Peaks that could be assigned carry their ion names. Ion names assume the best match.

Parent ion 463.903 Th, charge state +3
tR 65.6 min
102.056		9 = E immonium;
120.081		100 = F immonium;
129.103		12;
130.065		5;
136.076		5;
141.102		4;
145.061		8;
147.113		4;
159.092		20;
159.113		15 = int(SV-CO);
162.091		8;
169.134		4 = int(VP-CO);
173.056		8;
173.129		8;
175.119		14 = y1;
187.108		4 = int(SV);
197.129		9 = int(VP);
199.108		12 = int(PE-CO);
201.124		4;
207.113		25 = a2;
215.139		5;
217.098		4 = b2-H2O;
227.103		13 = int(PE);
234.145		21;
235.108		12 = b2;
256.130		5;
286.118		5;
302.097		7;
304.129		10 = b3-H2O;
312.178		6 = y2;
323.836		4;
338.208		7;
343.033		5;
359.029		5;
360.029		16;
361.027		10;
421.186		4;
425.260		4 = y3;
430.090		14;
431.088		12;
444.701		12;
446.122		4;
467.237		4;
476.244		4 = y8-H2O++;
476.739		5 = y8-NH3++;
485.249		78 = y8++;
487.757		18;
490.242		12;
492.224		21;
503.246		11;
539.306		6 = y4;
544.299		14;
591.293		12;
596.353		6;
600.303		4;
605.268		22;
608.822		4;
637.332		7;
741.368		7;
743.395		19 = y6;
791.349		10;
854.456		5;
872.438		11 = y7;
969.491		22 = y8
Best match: FSSVPEGFNLHR (99%)
Modifications: none; Intensity explained: 50%; Cleavages seen: 8 of 11; Protein match: 2-oxoglutarate dehydrogenase, mitochondrial (WBGene00100083, A0A2A6BY56); Residues: 624-635; Species: Pristionchus pacificus; Observed mass: 1388.687 Da
Likely co-fragmented peptide: SKDTAPWDWER [z=3] - y3 490.24, b5 503.25, b6 600.30, y4 605.27, y5 791.35

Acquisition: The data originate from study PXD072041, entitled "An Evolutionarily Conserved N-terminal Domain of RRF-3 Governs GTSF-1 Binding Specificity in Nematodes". Species in the dataset: Caenorhabditis briggsae and Pristionchus pacificus. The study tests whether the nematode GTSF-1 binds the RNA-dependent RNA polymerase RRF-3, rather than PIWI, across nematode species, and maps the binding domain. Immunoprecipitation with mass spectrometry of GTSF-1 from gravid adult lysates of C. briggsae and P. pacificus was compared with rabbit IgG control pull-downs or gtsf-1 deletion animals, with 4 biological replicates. Sample conditions: material: whole animals (gravid adults); genotype: wild type; treatment: IgG control (rabbit IgG); time: adult; extract: immunoprecipitation. Protease: trypsin. Data were collected with HCD fragmentation on Q Exactive Plus.